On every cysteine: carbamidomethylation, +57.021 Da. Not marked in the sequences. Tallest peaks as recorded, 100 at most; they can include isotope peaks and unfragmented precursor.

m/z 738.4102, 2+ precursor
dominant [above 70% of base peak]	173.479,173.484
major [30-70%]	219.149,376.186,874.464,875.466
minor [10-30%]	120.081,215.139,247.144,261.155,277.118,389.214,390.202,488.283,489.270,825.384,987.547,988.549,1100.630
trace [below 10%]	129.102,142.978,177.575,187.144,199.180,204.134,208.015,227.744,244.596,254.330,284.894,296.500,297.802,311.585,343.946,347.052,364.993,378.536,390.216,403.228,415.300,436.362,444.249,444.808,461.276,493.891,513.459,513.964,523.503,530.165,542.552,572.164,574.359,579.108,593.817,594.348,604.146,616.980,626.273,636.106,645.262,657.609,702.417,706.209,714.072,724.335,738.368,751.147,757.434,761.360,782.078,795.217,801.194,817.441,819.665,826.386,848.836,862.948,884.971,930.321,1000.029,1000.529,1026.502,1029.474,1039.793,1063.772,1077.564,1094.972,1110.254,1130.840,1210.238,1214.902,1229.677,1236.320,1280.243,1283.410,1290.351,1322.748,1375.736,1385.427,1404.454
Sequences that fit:
  VFELLGDTLVGAGGK, 0.99
Mods: none; Intensity explained: 39%; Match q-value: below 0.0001; From protein: Thioredoxin domain-containing protein (CHLRE_02g094100v5, A8I9L1); Neutral mass: 1474.806 Da; Order not shown by the fragments: V1-F2, T8-L9, G11-A12, G14-K15
Ions assigned: 120.081: F immonium, 129.102: y1-H2O, 204.134: y2, 219.149: a2, 247.144: b2, 261.155: y3, 376.186: b3, 389.214: y5, 390.202: internal-FEL, 390.216: y5 iso1, 461.276: a4, 488.283: y6, 489.270: b4, 702.417: y8, 817.441: y9, 874.464: y10, 875.466: y10 iso1, 987.547: y11, 988.549: y11 iso1, 1100.630: y12, 1229.677: y13

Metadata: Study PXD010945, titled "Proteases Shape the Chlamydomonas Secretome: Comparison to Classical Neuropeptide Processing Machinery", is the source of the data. Taxon: Chlamydomonas reinhardtii. Experimental condition: material: soluble secretome of mating gametes; extract: SDS-PAGE gel slice, tryptic digest. Proteolysis: trypsin. Recorded with HCD fragmentation (instrument: Orbitrap Fusion).